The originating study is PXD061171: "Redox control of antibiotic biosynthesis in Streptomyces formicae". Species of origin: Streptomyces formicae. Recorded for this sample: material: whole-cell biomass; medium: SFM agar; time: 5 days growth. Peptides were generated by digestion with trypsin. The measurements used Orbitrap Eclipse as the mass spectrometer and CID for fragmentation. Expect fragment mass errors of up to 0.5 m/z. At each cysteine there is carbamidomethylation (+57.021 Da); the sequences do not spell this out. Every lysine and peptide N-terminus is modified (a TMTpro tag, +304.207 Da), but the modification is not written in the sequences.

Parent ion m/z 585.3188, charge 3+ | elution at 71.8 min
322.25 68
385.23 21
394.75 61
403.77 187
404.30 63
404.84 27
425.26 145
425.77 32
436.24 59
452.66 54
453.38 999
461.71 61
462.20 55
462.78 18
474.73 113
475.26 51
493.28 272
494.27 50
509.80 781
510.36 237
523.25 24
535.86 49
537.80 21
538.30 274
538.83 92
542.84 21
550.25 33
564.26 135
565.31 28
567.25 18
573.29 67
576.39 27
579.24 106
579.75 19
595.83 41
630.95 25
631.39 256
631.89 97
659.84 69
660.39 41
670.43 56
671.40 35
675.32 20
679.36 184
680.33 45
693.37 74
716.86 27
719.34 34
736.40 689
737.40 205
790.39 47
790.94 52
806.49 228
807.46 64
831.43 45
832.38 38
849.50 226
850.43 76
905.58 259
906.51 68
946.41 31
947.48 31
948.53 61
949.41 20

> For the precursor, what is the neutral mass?
M = (m/z − 1.00728) × 3 = 1752.935 Da.

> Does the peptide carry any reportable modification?
No, none.

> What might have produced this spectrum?
TADTIVIGDAGNFR
Est. probability: 0.99
Alternative assignments: none

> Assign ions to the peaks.
322.25 (y2), 403.77 (b5++), 425.26 (y8++), 436.24 (y3), 453.38 (b6++), 474.73 (y9++), 493.28 (y4), 494.27 (y4 isotope), 509.80 (b7++), 538.30 (b8++), 564.26 (y5), 565.31 (y5 isotope), 595.83 (b9++), 631.39 (b10++), 679.36 (y6), 680.33 (y6 isotope), 693.37 (b4), 736.40 (y7), 737.40 (y7 isotope), 806.49 (b5), 807.46 (b5 isotope), 849.50 (y8), 850.43 (y8 isotope), 905.58 (b6), 906.51 (b6 isotope), 948.53 (y9), 949.41 (y9 isotope)

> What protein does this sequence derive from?
Catalyzes the cleavage of p-aminobenzoyl-glutamate to p-aminobenzoate and glutamate, subunit A (KY5_0868, A0A291Q315), residues 175 to 188.